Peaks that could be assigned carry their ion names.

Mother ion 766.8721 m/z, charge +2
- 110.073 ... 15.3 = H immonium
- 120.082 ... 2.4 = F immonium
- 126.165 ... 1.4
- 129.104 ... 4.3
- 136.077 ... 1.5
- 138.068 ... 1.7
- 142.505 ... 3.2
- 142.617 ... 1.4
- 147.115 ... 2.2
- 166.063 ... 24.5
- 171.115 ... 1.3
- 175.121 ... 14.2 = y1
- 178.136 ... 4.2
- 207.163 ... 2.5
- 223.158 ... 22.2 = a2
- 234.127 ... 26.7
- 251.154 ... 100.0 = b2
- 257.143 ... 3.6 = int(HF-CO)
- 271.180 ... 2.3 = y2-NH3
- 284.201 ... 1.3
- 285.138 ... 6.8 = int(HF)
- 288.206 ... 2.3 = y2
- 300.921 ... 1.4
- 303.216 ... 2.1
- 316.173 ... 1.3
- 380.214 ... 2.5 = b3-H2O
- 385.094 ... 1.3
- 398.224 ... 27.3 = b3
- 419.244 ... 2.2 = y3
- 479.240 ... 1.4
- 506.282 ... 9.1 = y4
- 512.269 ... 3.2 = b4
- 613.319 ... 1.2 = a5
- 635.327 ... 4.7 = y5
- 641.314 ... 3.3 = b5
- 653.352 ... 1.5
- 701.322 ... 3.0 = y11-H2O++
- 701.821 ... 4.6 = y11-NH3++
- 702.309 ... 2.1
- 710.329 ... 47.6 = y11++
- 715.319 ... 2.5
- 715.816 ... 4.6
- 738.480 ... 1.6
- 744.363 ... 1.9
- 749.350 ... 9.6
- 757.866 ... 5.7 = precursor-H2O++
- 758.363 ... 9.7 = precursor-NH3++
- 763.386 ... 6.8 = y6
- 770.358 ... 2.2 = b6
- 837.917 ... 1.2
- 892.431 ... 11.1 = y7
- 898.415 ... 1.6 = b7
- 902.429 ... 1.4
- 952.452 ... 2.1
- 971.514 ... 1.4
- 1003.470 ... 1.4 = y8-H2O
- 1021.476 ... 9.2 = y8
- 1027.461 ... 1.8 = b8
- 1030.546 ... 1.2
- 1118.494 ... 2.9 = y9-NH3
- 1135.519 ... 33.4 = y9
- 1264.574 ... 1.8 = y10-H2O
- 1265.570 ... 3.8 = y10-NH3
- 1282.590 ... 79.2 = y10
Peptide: LHFNEEQESMIR (prob. 99%)
Mods: none; Chemical formula: C65H101N19O22S; Theoretical neutral mass: 1531.7089 Da; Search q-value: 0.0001; Residues whose order the peaks leave open: none

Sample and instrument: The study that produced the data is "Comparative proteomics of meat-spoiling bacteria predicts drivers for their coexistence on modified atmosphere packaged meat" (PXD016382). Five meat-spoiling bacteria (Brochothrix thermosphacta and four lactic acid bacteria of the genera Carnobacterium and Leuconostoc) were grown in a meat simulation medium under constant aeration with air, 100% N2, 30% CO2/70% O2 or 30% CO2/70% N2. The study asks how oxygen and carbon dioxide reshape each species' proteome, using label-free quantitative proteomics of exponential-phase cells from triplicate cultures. Experimental condition: material: bacterial cells; medium: meat simulation medium; time: exponential growth phase. The sample was digested using trypsin. The mass spectrometer used was Q Exactive HF-X, with HCD as the fragmentation method.